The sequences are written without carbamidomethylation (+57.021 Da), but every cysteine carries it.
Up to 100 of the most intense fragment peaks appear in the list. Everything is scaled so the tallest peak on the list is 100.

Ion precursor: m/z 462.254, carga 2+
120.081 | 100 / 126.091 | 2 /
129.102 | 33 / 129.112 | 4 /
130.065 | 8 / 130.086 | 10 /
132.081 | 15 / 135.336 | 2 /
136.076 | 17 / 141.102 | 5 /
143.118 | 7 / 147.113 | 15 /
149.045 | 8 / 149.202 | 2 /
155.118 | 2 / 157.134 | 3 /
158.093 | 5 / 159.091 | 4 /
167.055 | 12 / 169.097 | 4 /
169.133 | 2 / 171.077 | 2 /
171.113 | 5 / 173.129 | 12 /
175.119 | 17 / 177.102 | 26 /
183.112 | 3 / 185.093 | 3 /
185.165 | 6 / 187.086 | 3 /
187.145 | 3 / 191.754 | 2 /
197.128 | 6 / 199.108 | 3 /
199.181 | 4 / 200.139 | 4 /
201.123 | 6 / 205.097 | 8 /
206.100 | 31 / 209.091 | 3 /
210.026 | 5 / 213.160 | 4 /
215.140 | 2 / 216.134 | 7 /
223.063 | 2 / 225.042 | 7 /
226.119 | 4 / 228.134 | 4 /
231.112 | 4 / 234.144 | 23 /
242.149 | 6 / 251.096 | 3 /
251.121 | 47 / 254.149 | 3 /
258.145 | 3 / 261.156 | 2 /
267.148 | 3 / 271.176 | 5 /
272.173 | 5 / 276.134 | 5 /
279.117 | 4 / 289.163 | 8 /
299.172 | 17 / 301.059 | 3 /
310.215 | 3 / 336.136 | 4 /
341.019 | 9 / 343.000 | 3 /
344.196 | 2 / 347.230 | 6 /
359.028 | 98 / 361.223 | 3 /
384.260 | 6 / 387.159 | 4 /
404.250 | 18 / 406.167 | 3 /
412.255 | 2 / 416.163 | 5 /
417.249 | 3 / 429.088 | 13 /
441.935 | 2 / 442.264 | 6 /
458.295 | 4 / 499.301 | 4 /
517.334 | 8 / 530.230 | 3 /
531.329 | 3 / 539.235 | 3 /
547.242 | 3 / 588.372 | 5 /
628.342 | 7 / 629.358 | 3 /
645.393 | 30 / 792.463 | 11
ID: MFGAIGISK [0.99]
PTMs: none
Formula: C42H70N10O11S
Intensity explained: 41%
Bond coverage: 8 of 8
Marked peaks:
imm F	120.081
y1-H2O	129.102
y1-NH3	130.086
y1	147.113
y2-H2O	216.134
y2	234.144
GAI internal	242.149
a2	251.121
GIS internal	258.145
FGA internal	276.134
b2	279.117
GAIG internal	299.172
b3	336.136
y3	347.230
y4	404.250
y5	517.334
y6	588.372
y7	645.393
y8	792.463

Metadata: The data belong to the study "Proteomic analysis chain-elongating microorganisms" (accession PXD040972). Experimental condition: organism: Clostridium kluyveri-dominated enrichment culture; material: cell pellet; medium: mineral medium. For digestion, trypsin was used. The peptide ions were fragmented by HCD; the mass spectrometer was Q Exactive.